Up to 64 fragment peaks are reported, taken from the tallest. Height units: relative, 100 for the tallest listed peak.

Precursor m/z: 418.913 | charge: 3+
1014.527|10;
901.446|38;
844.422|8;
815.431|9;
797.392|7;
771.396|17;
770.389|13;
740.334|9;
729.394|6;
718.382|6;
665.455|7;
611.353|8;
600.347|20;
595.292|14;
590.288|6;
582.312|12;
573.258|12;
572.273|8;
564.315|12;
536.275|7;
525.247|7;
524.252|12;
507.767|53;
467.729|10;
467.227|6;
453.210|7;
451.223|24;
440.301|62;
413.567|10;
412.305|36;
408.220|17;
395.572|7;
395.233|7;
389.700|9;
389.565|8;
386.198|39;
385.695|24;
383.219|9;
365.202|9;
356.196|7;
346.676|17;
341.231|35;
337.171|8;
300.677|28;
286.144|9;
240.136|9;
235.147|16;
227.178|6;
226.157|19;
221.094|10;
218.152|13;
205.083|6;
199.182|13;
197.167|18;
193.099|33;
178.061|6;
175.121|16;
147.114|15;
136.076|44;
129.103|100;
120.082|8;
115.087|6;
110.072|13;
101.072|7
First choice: RLAVPKQEKDA (very high)
Modified residues: none
Calculated monoisotopic mass: 1253.7092 Da
Bond coverage: 5 of 10
Protein: Uncharacterized protein (DEACI_1824, A0A8S0WXV8)
Residues: 94-104
Residues the ladder does not order: R1-A3, Q7-K9, D10-A11
Matched peaks: 101.072 (imm Q), 205.083 (y2), 341.231 (b3), 408.220 (y7²⁺), 412.305 (a4), 440.301 (b4), 572.273 (y5-H2O), 573.258 (y5-NH3), 590.288 (y5), 665.455 (b6), 718.382 (y6), 815.431 (y7)
Likely also present: KILGDEPREAK (3+, m/z 419.24): 147.114 (y1), 218.152 (y2), 600.347 (y5), 729.394 (y6), 844.422 (y7), 901.446 (y8), 1014.527 (y9)

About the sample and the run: The analysed material came from Acididesulfobacillus acetoxydans. Sample details: strain: DSM 29876; material: cells; medium: anoxic basal medium with glycerol and yeast extract; time: mid-exponential phase; treatment: sulfate as electron acceptor (20 mM sulfate). Digestion enzyme: trypsin. Spectra were recorded on Orbitrap Exploris 480 using HCD fragmentation.